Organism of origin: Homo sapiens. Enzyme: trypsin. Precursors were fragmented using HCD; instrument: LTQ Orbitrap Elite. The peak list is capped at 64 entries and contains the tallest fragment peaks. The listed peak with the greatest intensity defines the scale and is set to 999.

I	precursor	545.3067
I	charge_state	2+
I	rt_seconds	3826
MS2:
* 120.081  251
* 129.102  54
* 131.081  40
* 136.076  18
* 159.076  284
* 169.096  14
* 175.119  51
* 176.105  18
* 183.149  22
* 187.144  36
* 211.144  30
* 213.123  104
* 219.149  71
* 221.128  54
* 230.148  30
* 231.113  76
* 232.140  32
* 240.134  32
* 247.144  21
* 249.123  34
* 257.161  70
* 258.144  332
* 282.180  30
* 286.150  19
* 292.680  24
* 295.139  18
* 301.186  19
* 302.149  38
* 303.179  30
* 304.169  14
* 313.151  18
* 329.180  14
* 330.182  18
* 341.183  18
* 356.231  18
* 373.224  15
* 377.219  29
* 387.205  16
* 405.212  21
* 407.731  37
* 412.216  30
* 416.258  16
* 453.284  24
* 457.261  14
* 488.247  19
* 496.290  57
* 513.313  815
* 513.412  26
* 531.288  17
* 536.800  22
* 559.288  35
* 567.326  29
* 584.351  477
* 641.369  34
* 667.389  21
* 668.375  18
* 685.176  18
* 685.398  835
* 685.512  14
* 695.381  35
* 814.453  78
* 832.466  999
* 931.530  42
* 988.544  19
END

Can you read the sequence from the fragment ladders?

The precursor at m/z 545.3067, charge 2+, has a neutral mass of 1088.599 Da.

y ladder (C-terminus first), start = water + proton (19.018):
y1 175.119: +156.101 = R
y2 232.140: +57.021 = G
y3 303.179: +71.039 = A
y4 416.258: +113.079 = L/I
y5 513.313: +97.055 = P
y6 584.351: +71.038 = A
y7 685.398: +101.047 = T
y8 832.466: +147.068 = F
y9 931.530: +99.064 = V
The last y ion falls 158.08 short of MH+, which corresponds to a gap (could be A + S, or G + T, in either order)

b series, read from the N-terminus, beginning at a proton (1.007):
b2 159.076: +158.069 = a gap (could be A + S, or G + T, in either order)
b3 258.144: +99.068 = V
b4 405.212: +147.068 = F

Reading, N- to C-terminus: [158.069]VFTAPLAGR (unresolved stretches are given as masses). I and L are not distinguished.

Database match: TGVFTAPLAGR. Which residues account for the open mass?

Gap 158.069 -> TG (158.069)
Its calculated mass is 1088.598 Da, and the precursor gives 1088.599.

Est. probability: 0.99
Annotation:
175.119 → y(1)
232.140 → y(2)
303.179 → y(3)
416.258 → y(4)
513.313 → y(5)
257.161 → y(5)++
584.351 → y(6)
292.680 → y(6)++
685.398 → y(7)
832.466 → y(8)
931.530 → y(9)
159.076 → b(2)
258.144 → b(3)
405.212 → b(4)
286.150 → y(3)-NH3
496.290 → y(5)-NH3
567.326 → y(6)-NH3
667.389 → y(7)-H2O
668.375 → y(7)-NH3
814.453 → y(8)-H2O
407.731 → y(8)-H2O++
457.261 → y(9)-H2O++
240.134 → b(3)-H2O
387.205 → b(4)-H2O
488.247 → b(5)-H2O
559.288 → b(6)-H2O
131.081 → a(2)
230.148 → a(3)
377.219 → a(4)
169.096 → internal AP
183.149 → internal PL-CO
211.144 → internal PL
219.149 → internal VF-CO
221.128 → internal FT-CO
231.113 → internal FT-H2O
247.144 → internal VF
249.123 → internal FT
282.180 → internal APL
120.081 → imm F